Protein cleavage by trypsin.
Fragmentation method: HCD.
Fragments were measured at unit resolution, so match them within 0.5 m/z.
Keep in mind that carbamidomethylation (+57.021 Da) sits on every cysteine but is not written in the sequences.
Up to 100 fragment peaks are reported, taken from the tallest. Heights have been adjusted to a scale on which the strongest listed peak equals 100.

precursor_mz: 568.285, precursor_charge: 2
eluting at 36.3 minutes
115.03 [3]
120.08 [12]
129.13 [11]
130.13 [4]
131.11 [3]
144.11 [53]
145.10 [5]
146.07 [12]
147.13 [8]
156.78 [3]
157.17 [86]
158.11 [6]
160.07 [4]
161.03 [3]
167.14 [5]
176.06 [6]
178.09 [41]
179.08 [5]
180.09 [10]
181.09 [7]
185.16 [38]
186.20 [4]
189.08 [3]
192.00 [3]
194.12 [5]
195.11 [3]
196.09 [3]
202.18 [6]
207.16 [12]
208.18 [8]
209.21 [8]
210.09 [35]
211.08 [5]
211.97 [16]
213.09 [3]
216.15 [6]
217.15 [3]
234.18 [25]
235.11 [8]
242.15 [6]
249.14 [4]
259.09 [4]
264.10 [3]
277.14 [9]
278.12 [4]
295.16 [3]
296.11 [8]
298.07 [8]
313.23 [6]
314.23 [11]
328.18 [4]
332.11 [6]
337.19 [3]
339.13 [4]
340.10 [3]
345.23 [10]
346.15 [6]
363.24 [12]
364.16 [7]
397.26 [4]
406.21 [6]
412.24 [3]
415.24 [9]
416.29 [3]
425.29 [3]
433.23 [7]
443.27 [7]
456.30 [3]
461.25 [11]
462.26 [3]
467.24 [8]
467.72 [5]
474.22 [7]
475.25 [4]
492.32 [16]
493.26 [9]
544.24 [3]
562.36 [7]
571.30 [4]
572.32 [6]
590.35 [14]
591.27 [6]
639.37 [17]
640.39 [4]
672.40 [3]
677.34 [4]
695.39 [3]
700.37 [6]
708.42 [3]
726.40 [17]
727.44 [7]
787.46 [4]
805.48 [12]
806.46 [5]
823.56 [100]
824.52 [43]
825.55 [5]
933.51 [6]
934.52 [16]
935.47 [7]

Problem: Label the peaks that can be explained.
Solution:
mz,ion
234.18,y2 +SK
461.25,y4 +LN
708.42,y6 +SC
823.56,y7 +D
313.23,b2 +RR
216.15,y2-H2O
295.16,b2-H2O
296.11,b2-NH3
129.13,a1 or y1-H2O
462.26,y4 iso1
824.52,y7 iso1

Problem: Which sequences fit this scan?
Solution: RRDSCLNSK
Assignment confidence: fairly high